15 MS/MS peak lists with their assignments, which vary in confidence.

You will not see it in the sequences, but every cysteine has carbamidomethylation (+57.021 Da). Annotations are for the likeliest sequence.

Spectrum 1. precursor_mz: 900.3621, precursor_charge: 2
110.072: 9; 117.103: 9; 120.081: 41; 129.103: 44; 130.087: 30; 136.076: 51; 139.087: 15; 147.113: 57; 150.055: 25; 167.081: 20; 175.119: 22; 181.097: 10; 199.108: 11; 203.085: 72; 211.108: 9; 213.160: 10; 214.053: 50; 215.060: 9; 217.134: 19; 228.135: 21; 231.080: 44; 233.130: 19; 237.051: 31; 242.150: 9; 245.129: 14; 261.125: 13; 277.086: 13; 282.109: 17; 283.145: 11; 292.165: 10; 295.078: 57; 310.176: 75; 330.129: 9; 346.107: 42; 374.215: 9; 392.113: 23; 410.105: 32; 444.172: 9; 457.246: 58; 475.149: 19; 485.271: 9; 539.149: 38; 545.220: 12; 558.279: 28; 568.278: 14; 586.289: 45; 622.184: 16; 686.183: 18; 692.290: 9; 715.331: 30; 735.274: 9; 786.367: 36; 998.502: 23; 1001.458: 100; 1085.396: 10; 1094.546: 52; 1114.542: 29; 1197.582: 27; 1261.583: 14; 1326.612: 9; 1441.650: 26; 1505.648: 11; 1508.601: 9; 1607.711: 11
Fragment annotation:
- 1001.46: y8
- 310.18: y2
- 457.25: y3
- 147.11: y1
- 295.08: b2
- 136.08: Imm-Y
- 586.29: y4
- 129.10: y1-H2O
- 120.08: Imm-F
- 539.15: b4
- 786.37: y6
- 410.11: b3
- 130.09: y1-NH3
- 715.33: y5
- 1114.54: y9
- 1197.58: y10-CH4SO
- 1441.65: y12-CH4SO
- 392.11: DEM(ox) internal
- 233.13: M(ox)I-CO internal
- 686.18: b5
- 622.18: b5-CH4SO
- 568.28: y4-H2O
- 1261.58: y10
- 277.09: EM(ox) internal
- 261.13: M(ox)I internal
- 1505.65: y12
- 1085.40: b9
- 292.17: y2-H2O
- 330.13: AEE internal
- 735.27: b6-CH4SO
- 444.17: NAEE internal
Candidate peptides:
1) M(diox)MDEM(ox)ITNAEEFYK (prob. 70%)
2) MM(diox)DEM(ox)ITNAEEFYK (prob. 15%)
Protein: serine--tRNA ligase (SFRICE_019475, A0A2H1WKB7)
Organism: Spodoptera frugiperda

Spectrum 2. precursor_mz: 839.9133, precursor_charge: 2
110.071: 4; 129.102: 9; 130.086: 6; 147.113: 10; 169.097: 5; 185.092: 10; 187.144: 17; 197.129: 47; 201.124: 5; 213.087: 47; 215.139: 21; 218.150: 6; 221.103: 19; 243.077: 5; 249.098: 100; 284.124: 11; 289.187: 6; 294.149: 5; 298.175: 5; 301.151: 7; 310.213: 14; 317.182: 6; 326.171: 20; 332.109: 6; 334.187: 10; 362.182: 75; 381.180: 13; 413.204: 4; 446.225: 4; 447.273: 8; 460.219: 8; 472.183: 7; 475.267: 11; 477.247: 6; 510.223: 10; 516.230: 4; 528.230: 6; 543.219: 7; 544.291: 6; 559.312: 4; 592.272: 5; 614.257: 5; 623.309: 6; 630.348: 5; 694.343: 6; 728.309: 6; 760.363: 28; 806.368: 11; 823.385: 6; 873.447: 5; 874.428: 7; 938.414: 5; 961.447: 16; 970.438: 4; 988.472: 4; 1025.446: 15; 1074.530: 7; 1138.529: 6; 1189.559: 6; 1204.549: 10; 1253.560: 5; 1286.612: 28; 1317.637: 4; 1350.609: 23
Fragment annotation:
- 197.13: b2-H2O
- 1286.61: y12-CH4SO
- 1350.61: y12
- 215.14: b2
- 326.17: LPD internal
- 187.14: a2
- 961.45: y9-CH4SO
- 1025.45: y9
- 310.21: b3-H2O
- 381.18: y3
- 806.37: y7-NH3
- 147.11: y1
- 510.22: y4
- 129.10: y1-H2O
- 1074.53: y10-CH4SO
- 317.18: y3-CH4SO
- 1189.56: y11-CH4SO
- 823.39: y7
- 1138.53: y10
- 332.11: SDE internal
- 694.34: y6
- 528.23: PDISD internal
- 130.09: y1-NH3
- 623.31: y5
- 1253.56: y11
- 938.41: y8
- 630.35: y6-CH4SO
- 294.15: y2
- 559.31: y5-CH4SO
- 446.23: y4-CH4SO
- 413.20: PDIS internal
Candidate peptides:
1) ITLPDISDEALESM(ox)K selected as M+1 (prob. 90%)
Mods: oxidation on M14
Bonds covered: 13 of 14

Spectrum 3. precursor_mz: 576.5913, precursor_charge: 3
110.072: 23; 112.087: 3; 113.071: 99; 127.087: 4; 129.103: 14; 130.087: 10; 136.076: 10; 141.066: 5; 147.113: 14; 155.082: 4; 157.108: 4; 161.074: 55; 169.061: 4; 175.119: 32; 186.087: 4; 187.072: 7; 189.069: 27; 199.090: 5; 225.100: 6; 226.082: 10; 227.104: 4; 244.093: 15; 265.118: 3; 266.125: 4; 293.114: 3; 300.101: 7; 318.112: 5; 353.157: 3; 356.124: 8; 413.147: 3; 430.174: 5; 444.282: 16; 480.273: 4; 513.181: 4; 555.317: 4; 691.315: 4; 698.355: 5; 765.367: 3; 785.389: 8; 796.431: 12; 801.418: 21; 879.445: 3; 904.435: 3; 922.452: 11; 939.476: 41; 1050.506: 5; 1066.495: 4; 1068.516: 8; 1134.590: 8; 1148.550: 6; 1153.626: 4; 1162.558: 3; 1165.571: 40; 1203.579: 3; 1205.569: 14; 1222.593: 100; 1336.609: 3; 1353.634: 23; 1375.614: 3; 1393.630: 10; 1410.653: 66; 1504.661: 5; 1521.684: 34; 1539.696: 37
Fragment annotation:
- 1222.59: y11
- 1410.65: y13
- 161.07: a2
- 939.48: y8
- 1165.57: y10
- 1539.70: y14
- 1521.68: y14-H2O
- 175.12: y1
- 189.07: b2
- 1353.63: y12
- 110.07: Imm-H
- 1205.57: y11-NH3
- 922.45: y8-NH3
- 1393.63: y13-NH3
- 1068.52: y9
- 785.39: y7-NH3
- 187.07: EG internal
- 300.10: b3-H2O
- 225.10: HS internal
- 1148.55: y10-NH3
- 318.11: b3
- 698.36: y6-NH3
- 1050.51: y9-H2O
- 169.06: EG-H2O internal
- 155.08: GP internal
- 127.09: GP-CO internal
- 157.11: y1-H2O
- 227.10: PE internal
- 1336.61: y12-NH3
- 112.09: Imm-R-NH3
Candidate peptides:
1) GMEGMGPEHSSARPER (prob. 99%)
Mods: none
Bonds covered: 8 of 15

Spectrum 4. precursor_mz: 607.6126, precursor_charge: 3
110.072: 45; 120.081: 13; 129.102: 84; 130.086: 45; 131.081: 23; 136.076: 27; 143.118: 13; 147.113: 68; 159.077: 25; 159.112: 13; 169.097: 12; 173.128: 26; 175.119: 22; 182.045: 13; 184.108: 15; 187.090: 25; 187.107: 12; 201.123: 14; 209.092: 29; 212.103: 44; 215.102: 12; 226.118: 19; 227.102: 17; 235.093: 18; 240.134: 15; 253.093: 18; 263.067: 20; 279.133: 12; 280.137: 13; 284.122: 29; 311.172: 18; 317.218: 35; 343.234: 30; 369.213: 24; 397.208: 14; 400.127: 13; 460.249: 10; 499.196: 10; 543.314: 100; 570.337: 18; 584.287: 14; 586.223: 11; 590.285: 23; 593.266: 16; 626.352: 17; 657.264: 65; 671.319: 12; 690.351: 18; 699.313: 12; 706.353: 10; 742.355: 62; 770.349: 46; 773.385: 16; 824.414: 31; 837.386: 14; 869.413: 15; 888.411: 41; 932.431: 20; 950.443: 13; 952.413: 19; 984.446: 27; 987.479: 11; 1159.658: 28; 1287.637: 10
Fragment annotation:
- 543.31: y5
- 129.10: y1-H2O
- 147.11: y1
- 657.26: b6
- 742.36: a7
- 770.35: b7
- 130.09: y1-NH3
- 110.07: Imm-H
- 317.22: y3
- 284.12: PEG internal
- 984.45: b9
- 159.08: b2
- 131.08: a2
- 952.41: y8
- 593.27: b6-CH4SO
- 240.13: b3-H2O
- 869.41: b8
- 837.39: y7
- 397.21: PEGI internal
- 400.13: M(ox)HD internal
- 159.11: y3 2+
- 706.35: b7-CH4SO
- 499.20: VM(ox)HD internal
Candidate peptides:
1) ASVM(ox)HDIVDMM(diox)PEGIK (prob. 80%)
2) ASVM(ox)HDIVDM(diox)MPEGIK (prob. 10%)

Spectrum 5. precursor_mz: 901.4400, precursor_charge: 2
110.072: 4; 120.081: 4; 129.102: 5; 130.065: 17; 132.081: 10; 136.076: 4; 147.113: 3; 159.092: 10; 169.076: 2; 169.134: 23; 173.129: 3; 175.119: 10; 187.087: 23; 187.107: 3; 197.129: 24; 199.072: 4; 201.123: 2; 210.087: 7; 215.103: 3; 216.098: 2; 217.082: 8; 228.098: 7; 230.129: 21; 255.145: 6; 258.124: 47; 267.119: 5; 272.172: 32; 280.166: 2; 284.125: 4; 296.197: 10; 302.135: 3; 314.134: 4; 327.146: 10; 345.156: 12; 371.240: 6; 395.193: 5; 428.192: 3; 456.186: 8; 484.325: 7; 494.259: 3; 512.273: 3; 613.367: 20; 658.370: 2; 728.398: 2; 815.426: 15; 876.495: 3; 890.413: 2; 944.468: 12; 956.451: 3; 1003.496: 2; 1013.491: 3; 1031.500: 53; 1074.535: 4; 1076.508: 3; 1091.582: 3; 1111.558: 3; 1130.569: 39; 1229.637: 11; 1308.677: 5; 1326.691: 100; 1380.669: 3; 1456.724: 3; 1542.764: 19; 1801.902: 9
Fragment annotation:
- 1326.69: y12
- 1031.50: y9
- 258.12: b2
- 1130.57: y10
- 272.17: y2
- 197.13: PV internal
- 169.13: PV-CO internal
- 230.13: a2
- 613.37: y5
- 1542.76: y14
- 815.43: y7
- 944.47: y8
- 345.16: b3
- 1229.64: y11
- 175.12: y1
- 327.15: b3-H2O
- 159.09: Imm-W
- 296.20: PVV internal
- 217.08: SE internal
- 456.19: b4-H2O
- 484.33: y4
- 371.24: y3
- 255.15: y2-NH3
- 1308.68: y12-H2O
- 199.07: SE-H2O internal
- 314.13: SEP internal
- 512.27: PVVSE internal
- 187.11: VS internal
- 1013.49: y9-H2O
- 728.40: y6
Candidate peptides:
1) AWSEPVVSESDELVPR selected as M+2 (prob. 90%)
Mods: none
Bonds covered: 14 of 15

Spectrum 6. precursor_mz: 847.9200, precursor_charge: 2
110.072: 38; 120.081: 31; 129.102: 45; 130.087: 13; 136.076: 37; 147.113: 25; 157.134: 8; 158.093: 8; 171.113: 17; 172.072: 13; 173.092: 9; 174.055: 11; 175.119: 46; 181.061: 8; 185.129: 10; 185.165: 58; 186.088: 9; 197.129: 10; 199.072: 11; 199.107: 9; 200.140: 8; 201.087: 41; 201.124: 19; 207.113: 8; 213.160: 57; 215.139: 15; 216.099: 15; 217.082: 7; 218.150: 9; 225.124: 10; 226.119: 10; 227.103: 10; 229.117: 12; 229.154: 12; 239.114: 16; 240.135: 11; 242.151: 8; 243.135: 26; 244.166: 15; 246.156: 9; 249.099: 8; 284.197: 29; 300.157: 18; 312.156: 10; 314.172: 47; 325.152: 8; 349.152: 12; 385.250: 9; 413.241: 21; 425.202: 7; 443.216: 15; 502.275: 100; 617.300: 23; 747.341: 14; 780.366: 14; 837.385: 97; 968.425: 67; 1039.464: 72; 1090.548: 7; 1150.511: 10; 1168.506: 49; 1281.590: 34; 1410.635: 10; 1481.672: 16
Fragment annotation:
- 502.28: y5
- 837.39: y8
- 1039.46: y10
- 968.43: y9
- 185.17: a2
- 213.16: b2
- 1168.51: y11
- 314.17: AEL internal
- 175.12: y1
- 201.09: AE internal
- 136.08: Imm-Y
- 1281.59: y12
- 284.20: b3
- 243.14: EL internal
- 617.30: y6
- 413.24: b4
- 300.16: VAE internal
- 171.11: VA internal
- 1481.67: y14
- 215.14: EL-CO internal
- 443.22: AELE internal
- 780.37: y7
- 225.12: EL-H2O internal
- 1410.64: y13
- 173.09: AE-CO internal
- 246.16: y2
- 158.09: y1-NH3
Candidate peptides:
1) LVAELEAMGYDGAQAR selected as M+1 (prob. 99%)
Mods: none
Bonds covered: 12 of 15
Protein: NEDD8 ultimate buster 1-like (LOC118271503, A0A9R0DR58)
Organism: Spodoptera frugiperda

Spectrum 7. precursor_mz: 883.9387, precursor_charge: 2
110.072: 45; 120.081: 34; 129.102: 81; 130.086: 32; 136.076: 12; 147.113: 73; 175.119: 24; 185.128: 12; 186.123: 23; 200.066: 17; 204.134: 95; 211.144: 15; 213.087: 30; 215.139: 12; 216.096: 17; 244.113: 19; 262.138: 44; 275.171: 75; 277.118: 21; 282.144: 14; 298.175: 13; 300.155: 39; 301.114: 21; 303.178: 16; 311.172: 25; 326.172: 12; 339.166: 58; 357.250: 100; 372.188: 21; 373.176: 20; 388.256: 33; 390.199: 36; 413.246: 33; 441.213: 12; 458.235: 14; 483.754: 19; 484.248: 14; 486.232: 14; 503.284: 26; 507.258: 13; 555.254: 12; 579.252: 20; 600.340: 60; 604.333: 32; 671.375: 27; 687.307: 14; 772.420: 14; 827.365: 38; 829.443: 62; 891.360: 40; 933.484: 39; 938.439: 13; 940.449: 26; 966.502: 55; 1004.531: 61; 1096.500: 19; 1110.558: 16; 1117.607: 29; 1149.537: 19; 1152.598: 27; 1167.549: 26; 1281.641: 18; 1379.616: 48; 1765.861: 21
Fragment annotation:
- 204.13: y2
- 129.10: y1-H2O
- 275.17: y3
- 147.11: y1
- 829.44: y9
- 600.34: y6
- 339.17: b4
- 966.50: y10
- 1379.62: b14
- 110.07: Imm-H
- 300.16: DIA internal
- 120.08: Imm-F
- 388.26: y4
- 130.09: y1-NH3
- 213.09: PD internal
- 1152.60: y12
- 671.38: y7
- 503.28: y5
- 1167.55: b12
- 311.17: a4
- 186.12: y2-H2O
- 277.12: FE internal
- 483.75: y10 2+
- 1096.50: b11
- 1149.54: b12-H2O
- 1281.64: y13
- 486.23: b5
- 772.42: y8
- 938.44: b9
- 326.17: PDI internal
- 185.13: AL internal
Candidate peptides:
1) N(-nh3)GALFESVHGTAPDIAGK (prob. 70%)

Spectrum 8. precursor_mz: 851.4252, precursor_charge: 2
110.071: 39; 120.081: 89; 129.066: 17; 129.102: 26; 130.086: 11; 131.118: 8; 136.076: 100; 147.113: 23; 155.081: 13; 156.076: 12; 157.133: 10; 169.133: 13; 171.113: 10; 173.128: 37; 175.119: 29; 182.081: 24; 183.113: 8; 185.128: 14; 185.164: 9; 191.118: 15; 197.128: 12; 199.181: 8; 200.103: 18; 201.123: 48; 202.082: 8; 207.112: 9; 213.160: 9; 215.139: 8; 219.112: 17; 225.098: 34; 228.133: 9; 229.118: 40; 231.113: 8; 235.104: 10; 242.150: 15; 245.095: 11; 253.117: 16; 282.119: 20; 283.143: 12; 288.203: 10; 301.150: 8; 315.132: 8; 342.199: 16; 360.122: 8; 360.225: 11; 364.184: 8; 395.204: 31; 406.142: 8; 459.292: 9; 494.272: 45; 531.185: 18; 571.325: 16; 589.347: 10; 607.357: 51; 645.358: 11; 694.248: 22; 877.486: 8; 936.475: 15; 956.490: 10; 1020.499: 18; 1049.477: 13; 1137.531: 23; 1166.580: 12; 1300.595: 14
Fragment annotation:
- 136.08: Imm-Y
- 120.08: Imm-F
- 201.12: a2
- 229.12: b2
- 129.10: y1-H2O
- 147.11: y1
- 342.20: b3
- 936.48: y8
- 1166.58: y10-CH4SO
- 130.09: y1-NH3
- 360.23: y3
- 645.36: y6
- 459.29: y4
- 315.13: QGE internal
Candidate peptides:
1) DLLQFM(ox)YQGEVNVK selected as M+2 (prob. 85%)
Mods: oxidation on M6
Bonds covered: 7 of 13

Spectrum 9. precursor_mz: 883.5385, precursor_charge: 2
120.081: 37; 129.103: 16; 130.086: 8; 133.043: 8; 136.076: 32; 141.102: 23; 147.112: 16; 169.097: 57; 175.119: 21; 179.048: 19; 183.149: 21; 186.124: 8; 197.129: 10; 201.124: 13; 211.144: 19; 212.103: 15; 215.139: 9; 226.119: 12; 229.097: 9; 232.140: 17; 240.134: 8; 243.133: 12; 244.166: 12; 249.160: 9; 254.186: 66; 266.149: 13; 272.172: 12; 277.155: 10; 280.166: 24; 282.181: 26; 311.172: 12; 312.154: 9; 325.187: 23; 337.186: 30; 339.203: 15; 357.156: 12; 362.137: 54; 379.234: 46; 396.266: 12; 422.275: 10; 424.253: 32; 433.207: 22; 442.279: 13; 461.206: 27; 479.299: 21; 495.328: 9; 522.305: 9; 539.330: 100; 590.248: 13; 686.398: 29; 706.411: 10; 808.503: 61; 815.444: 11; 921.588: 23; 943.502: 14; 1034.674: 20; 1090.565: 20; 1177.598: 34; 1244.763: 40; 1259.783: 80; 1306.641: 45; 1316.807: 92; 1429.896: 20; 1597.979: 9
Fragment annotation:
- 1316.81: y14
- 1259.78: y13
- 808.50: y8
- 169.10: b2
- 424.25: PALAA internal
- 337.19: b4
- 282.18: PAL internal
- 921.59: y9
- 141.10: a2
- 325.19: LGPG internal
- 175.12: y1
- 1034.67: y10
- 1429.90: y15
- 339.20: PALG internal
- 212.10: GPG internal
- 266.15: b3
- 272.17: y2
- 226.12: PGA internal
- 1597.98: y17
- 240.13: APA internal
Candidate peptides:
1) PAPALGPGALLPALAALPR (prob. 99%)
Mods: none
Bonds covered: 10 of 18
Protein: LOW QUALITY PROTEIN: nuclear pore complex protein Nup133 (LOC118275776, A0A9R0DQW6)
Organism: Spodoptera frugiperda

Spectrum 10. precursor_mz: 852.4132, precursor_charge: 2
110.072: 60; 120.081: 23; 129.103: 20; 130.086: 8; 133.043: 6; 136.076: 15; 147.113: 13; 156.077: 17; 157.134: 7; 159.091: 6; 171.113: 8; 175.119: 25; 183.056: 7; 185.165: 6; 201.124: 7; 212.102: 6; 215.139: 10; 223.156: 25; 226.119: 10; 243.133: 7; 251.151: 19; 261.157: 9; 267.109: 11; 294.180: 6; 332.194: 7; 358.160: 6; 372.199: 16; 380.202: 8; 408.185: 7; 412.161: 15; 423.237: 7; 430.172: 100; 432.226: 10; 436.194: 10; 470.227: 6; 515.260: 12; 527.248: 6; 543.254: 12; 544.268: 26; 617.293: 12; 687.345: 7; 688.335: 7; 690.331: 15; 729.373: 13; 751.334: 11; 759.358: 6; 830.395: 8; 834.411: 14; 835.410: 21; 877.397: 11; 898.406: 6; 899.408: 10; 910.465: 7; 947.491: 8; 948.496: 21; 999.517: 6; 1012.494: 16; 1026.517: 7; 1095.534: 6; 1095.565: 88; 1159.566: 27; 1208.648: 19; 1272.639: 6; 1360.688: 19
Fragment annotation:
- 430.17: b3
- 110.07: Imm-H
- 175.12: y1
- 120.08: Imm-F
- 948.50: y8-CH4SO isotope
- 835.41: y7-CH4SO isotope
- 372.20: y3-CH4SO
- 412.16: b3-H2O
- 690.33: b5
- 136.08: Imm-Y
- 834.41: y7-CH4SO
- 543.25: b4
- 515.26: a4
- 751.33: y6
- 436.19: y3
- 899.41: y7 isotope
- 947.49: y8-CH4SO
- 898.41: y7
Candidate peptides:
1) YEHIFLFTVDNM(ox)R selected as M+3 (prob. 99%)
Mods: oxidation on M12
Bonds covered: 7 of 12

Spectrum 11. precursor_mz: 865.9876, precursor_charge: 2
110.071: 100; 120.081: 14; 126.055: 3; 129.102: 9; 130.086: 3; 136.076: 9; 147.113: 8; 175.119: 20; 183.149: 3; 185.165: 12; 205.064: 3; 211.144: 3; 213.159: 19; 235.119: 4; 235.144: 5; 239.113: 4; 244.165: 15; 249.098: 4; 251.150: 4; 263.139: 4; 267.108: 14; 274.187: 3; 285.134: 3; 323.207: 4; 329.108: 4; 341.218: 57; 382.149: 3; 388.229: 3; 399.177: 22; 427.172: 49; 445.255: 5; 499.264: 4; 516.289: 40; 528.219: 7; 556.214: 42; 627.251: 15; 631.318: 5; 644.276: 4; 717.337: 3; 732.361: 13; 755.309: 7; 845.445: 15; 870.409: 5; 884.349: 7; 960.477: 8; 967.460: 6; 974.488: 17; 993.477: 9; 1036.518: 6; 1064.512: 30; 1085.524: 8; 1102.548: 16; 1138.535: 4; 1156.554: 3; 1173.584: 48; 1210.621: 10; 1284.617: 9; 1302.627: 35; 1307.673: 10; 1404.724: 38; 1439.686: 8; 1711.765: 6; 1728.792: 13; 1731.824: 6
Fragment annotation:
- 110.07: Imm-H
- 341.22: y3
- 516.29: PPHLA internal
- 1404.72: y14
- 213.16: b2
- 244.17: y2
- 185.17: a2
- 1210.62: y12
- 1307.67: y13
- 129.10: y1-H2O
- 136.08: Imm-Y
- 147.11: y1
- 960.48: y10
- 445.26: IPPH internal
- 323.21: y3-H2O
- 130.09: y1-NH3
Candidate peptides:
1) LVIPPHLAYGEAGAPPK selected as M+1 (prob. 99%)
Mods: none
Bonds covered: 8 of 16
Protein: peptidylprolyl isomerase (LOC118278150, A0A2H1X2I0)
Organism: Spodoptera frugiperda

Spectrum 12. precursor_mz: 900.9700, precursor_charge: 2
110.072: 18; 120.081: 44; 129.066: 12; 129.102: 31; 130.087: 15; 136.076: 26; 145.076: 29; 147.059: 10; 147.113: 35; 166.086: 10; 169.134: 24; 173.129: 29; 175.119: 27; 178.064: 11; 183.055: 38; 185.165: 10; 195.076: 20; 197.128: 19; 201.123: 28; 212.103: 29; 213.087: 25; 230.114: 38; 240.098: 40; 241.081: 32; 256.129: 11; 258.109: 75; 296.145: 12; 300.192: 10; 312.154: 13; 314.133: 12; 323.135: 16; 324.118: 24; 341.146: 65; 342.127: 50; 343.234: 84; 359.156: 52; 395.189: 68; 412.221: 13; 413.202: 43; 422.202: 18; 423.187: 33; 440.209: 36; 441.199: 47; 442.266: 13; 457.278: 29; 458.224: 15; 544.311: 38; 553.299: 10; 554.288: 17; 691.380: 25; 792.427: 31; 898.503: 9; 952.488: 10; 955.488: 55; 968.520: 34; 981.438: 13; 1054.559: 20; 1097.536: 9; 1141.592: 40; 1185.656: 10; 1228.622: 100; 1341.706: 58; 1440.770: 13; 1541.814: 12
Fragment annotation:
- 1228.62: y11
- 343.23: y3
- 258.11: b2
- 341.15: b3-H2O
- 1341.71: y12
- 955.49: y8
- 359.16: b3
- 342.13: b3-NH3
- 441.20: b4-NH3
- 120.08: Imm-F
- 1141.59: y10
- 240.10: b2-H2O
- 544.31: y5
- 230.11: a2
- 147.11: y1
- 241.08: b2-NH3
- 129.10: y1-H2O
- 792.43: y7
- 173.13: TV-CO internal
- 457.28: y4
- 212.10: NP internal
- 201.12: TV internal
- 136.08: Imm-Y
- 691.38: y6
- 169.13: PV-CO internal
- 1054.56: y9
- 197.13: PV internal
- 554.29: b5-NH3
- 458.22: b4
- 130.09: y1-NH3
- 1440.77: y13
- 1541.81: y14
- 300.19: VIS internal
- 553.30: b5-H2O
Candidate peptides:
1) QETVISSVYTFSNPVK selected as M+2 (prob. 99%)
Mods: none
Bonds covered: 13 of 15
Protein: Nuclear pore complex protein Nup153 (LOC118267598, A0A9R0EIW8)
Organism: Spodoptera frugiperda

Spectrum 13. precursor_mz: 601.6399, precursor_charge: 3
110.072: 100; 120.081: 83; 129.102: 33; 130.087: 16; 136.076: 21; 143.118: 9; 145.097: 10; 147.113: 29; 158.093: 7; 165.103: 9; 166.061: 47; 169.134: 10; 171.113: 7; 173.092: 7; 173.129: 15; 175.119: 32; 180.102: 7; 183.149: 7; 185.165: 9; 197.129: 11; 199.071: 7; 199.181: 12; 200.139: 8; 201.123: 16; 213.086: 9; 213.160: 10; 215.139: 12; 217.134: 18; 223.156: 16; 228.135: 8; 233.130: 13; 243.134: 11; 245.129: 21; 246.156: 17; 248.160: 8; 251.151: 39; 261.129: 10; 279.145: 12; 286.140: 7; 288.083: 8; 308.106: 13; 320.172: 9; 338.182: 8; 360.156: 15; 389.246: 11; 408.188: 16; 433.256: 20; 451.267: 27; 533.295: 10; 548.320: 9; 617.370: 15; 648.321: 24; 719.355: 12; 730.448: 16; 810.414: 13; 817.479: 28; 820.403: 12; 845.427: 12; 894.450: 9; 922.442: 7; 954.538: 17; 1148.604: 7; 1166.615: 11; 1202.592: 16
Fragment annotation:
- 110.07: Imm-H
- 120.08: Imm-F
- 251.15: b2
- 129.10: y1-H2O
- 147.11: y1
- 451.27: b4
- 648.32: y6
- 245.13: PF internal
- 433.26: b4-H2O
- 217.13: b4-H2O 2+
- 223.16: a2
- 201.12: LS internal
- 130.09: y1-NH3
- 173.13: LS-CO internal
- 360.16: PFD internal
- 810.41: b7
- 215.14: LT internal
- 820.40: y8
- 719.36: y7
- 197.13: LT-H2O internal
- 533.30: y5
- 145.10: TA-CO internal
- 320.17: b3-H2O
- 548.32: b5
- 288.08: N(deam)GD internal
- 338.18: b3
- 248.16: y2
- 286.14: GDL internal
- 173.09: TA internal
Candidate peptides:
1) HLSIPFDTATAN(deam)GDLTK selected as M+1 (prob. 90%)
Mods: deamidation on N12
Bonds covered: 11 of 16
Protein: Phosphatase and actin regulator 4B isoform X1 (LOC118267153, A0A9R0D1N1)
Organism: Spodoptera frugiperda

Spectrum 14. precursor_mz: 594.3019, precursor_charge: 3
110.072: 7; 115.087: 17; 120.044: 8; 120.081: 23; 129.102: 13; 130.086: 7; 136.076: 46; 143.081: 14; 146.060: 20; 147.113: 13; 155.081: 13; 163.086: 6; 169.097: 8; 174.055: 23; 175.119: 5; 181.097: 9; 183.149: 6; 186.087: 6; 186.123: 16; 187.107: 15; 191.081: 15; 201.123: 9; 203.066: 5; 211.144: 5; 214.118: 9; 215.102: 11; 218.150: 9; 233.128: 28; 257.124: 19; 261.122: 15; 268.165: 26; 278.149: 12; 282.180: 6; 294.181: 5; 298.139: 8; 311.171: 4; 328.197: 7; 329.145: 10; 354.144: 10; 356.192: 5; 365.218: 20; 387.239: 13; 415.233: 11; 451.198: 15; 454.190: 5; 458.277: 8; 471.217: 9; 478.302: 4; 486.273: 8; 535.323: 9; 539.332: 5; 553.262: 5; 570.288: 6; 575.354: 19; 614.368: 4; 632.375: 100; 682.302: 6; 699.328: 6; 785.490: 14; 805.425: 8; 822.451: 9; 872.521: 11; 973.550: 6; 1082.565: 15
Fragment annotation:
- 632.38: y6
- 136.08: Imm-Y
- 233.13: PY-CO internal
- 268.17: y5 2+
- 120.08: Imm-F
- 365.22: y3
- 257.12: b3
- 115.09: a2
- 186.12: NV-CO internal
- 451.20: PYW(kyn) internal
- 261.12: PY internal
- 187.11: VD-CO internal
- 1082.57: y9
- 143.08: b2
- 129.10: y1-H2O
- 155.08: PG internal
- 147.11: y1
- 215.10: VD internal
- 415.23: PGLF internal
- 354.14: YW(kyn) internal
- 329.15: NVD internal
- 535.32: y5
- 214.12: NV internal
- 218.15: y2
- 822.45: y7
- 201.12: y2-NH3
- 471.22: b5
- 805.43: y7-NH3
- 486.27: PGLFA internal
- 130.09: y1-NH3
- 328.20: a4
- 699.33: b7
- 186.09: AN internal
- 570.29: b6
- 682.30: b7-NH3
- 454.19: b5-NH3
- 356.19: b4
- 553.26: b6-NH3
- 478.30: y4
Candidate peptides:
1) AANVDVEPYW(kyn)PGLFAK (prob. 90%)
Mods: oxidation to kynurenine on W10
Bonds covered: 13 of 15

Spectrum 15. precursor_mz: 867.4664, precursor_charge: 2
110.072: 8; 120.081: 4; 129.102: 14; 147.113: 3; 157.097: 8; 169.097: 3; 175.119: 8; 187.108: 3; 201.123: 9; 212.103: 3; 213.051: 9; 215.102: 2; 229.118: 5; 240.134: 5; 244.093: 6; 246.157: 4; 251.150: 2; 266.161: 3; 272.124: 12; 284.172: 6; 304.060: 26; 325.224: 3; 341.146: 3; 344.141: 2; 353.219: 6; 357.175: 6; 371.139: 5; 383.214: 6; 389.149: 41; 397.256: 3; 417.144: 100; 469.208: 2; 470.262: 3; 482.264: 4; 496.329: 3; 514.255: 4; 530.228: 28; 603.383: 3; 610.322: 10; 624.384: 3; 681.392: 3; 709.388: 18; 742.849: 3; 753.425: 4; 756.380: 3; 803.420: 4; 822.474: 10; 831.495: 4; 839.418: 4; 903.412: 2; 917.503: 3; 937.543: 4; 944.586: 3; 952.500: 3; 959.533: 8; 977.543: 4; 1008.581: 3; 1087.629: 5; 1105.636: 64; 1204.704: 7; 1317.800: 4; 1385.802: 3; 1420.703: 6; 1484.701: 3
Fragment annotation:
- 417.14: b3
- 1105.64: y10
- 389.15: a3
- 530.23: b4
- 304.06: b2
- 129.10: y1-H2O
- 610.32: PAAIEQ internal
- 201.12: DI-CO internal
- 110.07: Imm-H
- 1204.70: y11
- 357.18: EQV internal
- 353.22: PAAI internal
- 284.17: y2
- 240.13: PAA internal
- 1087.63: y10-H2O
- 229.12: DI internal
- 482.26: PAAIE internal
- 753.43: y6
- 937.54: y8
- 1317.80: y12
- 266.16: y2-H2O
- 169.10: PA internal
- 397.26: y3
- 1008.58: y9
- 470.26: IEQV internal
- 147.11: y1
- 624.38: y5
- 496.33: y4
- 251.15: IH internal
Candidate peptides:
1) (fo)-CDILVPAAIEQVIHK (prob. 90%)
Mods: formylation on the N-terminus
Bonds covered: 12 of 14

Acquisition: Organisms in this study: Spodoptera frugiperda and Trichoplusia ni. Protease used: trypsin. Fragment peaks have been charge-reduced to 1+ wherever their charge could be determined.